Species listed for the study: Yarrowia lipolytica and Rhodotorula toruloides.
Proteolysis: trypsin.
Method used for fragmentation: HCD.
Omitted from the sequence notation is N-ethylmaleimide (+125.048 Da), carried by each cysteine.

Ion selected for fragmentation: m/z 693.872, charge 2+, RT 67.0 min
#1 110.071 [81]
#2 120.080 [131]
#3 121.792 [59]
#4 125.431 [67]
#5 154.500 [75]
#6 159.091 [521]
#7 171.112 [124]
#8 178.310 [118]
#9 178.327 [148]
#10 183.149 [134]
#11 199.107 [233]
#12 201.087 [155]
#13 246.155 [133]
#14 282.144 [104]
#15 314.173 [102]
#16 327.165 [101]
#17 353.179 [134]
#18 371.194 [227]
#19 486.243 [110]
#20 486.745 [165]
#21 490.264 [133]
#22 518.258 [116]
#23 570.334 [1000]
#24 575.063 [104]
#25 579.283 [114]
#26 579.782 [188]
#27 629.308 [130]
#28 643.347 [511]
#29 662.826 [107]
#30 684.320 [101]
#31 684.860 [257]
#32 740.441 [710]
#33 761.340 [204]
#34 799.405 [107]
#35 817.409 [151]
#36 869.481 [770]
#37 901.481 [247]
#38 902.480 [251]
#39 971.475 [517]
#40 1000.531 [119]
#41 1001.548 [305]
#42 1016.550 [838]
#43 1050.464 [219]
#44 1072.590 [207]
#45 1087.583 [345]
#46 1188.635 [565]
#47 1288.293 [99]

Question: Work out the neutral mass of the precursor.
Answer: In daltons, 1385.729, from (m/z − 1.00728) × 2.

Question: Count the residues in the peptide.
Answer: Residues: 13.

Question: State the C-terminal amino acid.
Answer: R, that is, arginine.

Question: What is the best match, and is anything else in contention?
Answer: TPTAFEGLPQLGR
Match probability: 99%

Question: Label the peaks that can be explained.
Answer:
| m/z | ion |
|---|---|
| 120.080 | immonium F |
| 171.112 | a2 |
| 199.107 | b2 |
| 282.144 | b3-H2O |
| 353.179 | b4-H2O |
| 371.194 | b4 |
| 490.264 | a5 |
| 518.258 | b5 |
| 570.334 | y5 |
| 643.347 | y12++ |
| 684.860 | p-H2O++ |
| 740.441 | y7 |
| 817.409 | b8 |
| 869.481 | y8 |
| 1016.550 | y9 |
| 1087.583 | y10 |
| 1188.635 | y11 |

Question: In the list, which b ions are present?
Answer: b2, b4, b5 and b8.

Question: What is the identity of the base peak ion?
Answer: Peak m/z 570.334 -> y5: the last 5 residues (PQLGR), charge 1+.

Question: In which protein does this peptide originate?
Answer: RHTO0S11e03576g1_1 (RHTO0S_11e03576g, A0A061B730, Rhodotorula toruloides), residues 472 to 484 (not unique: other genes encoding it, 1).